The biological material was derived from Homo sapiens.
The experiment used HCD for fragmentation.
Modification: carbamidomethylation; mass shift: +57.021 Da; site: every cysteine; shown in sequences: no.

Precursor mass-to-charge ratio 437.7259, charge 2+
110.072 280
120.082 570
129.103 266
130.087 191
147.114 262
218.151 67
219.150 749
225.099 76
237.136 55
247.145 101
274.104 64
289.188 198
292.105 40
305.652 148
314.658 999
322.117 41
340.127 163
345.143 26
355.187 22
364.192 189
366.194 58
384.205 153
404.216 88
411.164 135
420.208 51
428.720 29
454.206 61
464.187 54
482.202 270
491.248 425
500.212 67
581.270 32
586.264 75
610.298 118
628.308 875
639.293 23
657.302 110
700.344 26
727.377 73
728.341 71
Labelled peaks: 314.658 y6 2+; 628.308 y6; 219.150 a2; 120.082 imm(F); 491.248 y5; 110.072 imm(H); 129.103 y1-H2O; 147.114 y1; 289.188 y3; 130.087 y1-NH3; 364.192 y7 2+; 340.127 HSD internal; 384.205 b3; 305.652 y6-H2O 2+; 411.164 HSDA internal; 610.298 y6-H2O; 657.302 b6; 247.145 b2; 404.216 y4; 225.099 HS internal; 586.264 b5; 727.377 y7; 728.341 b7; 218.151 y2; 274.104 SDA internal; 366.194 b3-H2O; 237.136 VH internal; 322.117 HSD-H2O internal; 428.720 parent-H2O 2+; 700.344 a7; 345.143 SDAA internal; 639.293 b6-H2O; 355.187 y7-H2O 2+
Ranked matches:
1) FVHSDAAK | 99%
Mods: none
Elemental formula: C39H59N11O12
Precursor mass error: +3.2 ppm
Matched intensity: 92%
Protein: Regulator of G-protein signaling 1 (RGS1, Q08116)
Observed mass: 873.437 Da